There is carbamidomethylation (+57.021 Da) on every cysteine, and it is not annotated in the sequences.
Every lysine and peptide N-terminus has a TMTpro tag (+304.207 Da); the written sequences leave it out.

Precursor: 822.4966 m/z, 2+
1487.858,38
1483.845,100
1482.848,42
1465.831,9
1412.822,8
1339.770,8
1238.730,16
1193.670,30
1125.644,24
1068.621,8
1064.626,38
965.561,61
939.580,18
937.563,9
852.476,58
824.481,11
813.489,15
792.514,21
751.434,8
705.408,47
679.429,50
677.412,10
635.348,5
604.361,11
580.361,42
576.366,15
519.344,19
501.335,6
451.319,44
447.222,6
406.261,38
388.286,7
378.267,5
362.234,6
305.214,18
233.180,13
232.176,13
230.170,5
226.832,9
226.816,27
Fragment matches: 451.319 [y1], 580.361 [y2], 679.429 [y3], 792.514 [y4], 939.580 [y5], 1068.621 [y6], 1125.644 [y7], 1238.730 [y8], 406.261 [b1], 519.344 [b2], 576.366 [b3], 705.408 [b4], 852.476 [b5], 965.561 [b6], 1064.626 [b7], 1193.670 [b8], 501.335 [b2-H2O], 378.267 [a1], 677.412 [a4], 824.481 [a5], 937.563 [a6], 813.489 [parent-H2O++], 447.222 [int(LGEF)], 305.214 [intact tag]
Assignment: TLGEFIVEK
Conf.: confident, 99%
Other possibilities: none
PTMs: only the fixed ones
Calculated monoisotopic mass: 1642.9791 Da
Precursor error: -0.3 ppm
Share of listed intensity explained: 66%
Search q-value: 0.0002

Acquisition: Proteolysis was carried out with trypsin. What were the spectra measured on? Orbitrap Fusion Lumos.